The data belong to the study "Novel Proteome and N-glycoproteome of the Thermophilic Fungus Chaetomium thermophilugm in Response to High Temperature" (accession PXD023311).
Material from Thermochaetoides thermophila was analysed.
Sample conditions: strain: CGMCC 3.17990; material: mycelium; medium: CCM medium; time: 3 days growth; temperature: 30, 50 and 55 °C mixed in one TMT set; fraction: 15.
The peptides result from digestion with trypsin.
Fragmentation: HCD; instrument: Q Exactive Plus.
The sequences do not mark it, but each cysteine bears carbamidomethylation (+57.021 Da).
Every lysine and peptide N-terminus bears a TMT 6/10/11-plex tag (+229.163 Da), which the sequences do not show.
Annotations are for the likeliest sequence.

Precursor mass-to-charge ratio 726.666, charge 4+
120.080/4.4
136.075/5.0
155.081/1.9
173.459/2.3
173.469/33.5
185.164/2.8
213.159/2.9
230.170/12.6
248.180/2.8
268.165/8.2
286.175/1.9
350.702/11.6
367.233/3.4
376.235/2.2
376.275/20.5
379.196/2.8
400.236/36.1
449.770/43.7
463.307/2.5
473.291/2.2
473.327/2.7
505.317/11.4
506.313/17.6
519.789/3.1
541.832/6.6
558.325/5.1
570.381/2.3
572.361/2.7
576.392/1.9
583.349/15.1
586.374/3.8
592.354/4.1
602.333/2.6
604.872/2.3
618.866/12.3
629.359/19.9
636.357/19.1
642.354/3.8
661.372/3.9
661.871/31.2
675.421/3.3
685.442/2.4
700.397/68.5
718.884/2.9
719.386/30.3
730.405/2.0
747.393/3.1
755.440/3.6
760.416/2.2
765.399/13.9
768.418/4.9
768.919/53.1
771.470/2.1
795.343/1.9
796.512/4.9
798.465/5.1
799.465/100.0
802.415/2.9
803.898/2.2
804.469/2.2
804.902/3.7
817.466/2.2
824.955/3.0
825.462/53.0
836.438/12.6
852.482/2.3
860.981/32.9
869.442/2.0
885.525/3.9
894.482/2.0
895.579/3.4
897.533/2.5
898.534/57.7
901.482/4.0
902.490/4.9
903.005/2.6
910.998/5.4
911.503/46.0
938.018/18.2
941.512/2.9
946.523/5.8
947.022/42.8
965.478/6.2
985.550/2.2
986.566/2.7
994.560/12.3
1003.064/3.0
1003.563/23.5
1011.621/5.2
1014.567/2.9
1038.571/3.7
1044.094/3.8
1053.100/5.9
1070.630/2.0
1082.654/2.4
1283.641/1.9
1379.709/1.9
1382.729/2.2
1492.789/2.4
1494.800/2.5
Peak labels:
| m/z | ion |
|---|---|
| 376.28 | y1+ +K |
| 505.32 | y2+ +E |
| 636.36 | y3+ +M |
| 765.40 | y4+ +E |
| 836.44 | y5+ +A |
| 965.48 | y6+ +E |
| 661.87 | y7++ +K |
| 719.39 | y8++ +D |
| 768.92 | y9++ +V |
| 825.46 | y10++ +L |
| 860.98 | y11++ +A |
| 911.50 | y12++ +T |
| 947.02 | y13++ +A |
| 1003.56 | y14++ +L |
| 1053.10 | y15++ +V |
| 558.33 | b3+ +WAA |
| 629.36 | b4+ +A |
| 700.40 | b5+ +A |
| 799.47 | b6+ +V |
| 898.53 | b7+ +V |
| 1011.62 | b8+ +L |
| 1082.65 | b9+ +A |
| 747.39 | y4-H2O+ |
| 902.49 | y12-H2O++ |
| 938.02 | y13-H2O++ |
| 994.56 | y14-H2O++ |
| 1044.09 | y15-H2O++ |
| 771.47 | a6+ |
| 185.16 | int. VL-CO |
| 213.16 | int. VL |
| 268.17 | int. LAT-H2O |
| 286.18 | int. LAT |
| 473.29 | int. DK |
| 572.36 | int. VDK |
| 602.33 | int. DKE |
| 685.44 | int. LVDK |
| 230.17 | tag ion |
Likeliest peptide: WAAAAVVLATALVDKEAEMEK - 0.99
Chemical formula: C123[13C]12H222N27[15N]3O37S
Calculated mass: 2902.6447 Da
Explained intensity: 68%
Bonds covered: 18 of 20
Protein match: Uncharacterized protein (CTHT_0016770, G0S2C7)
Precursor neutral mass: 2902.635 Da
Order taken from the database: W1-A3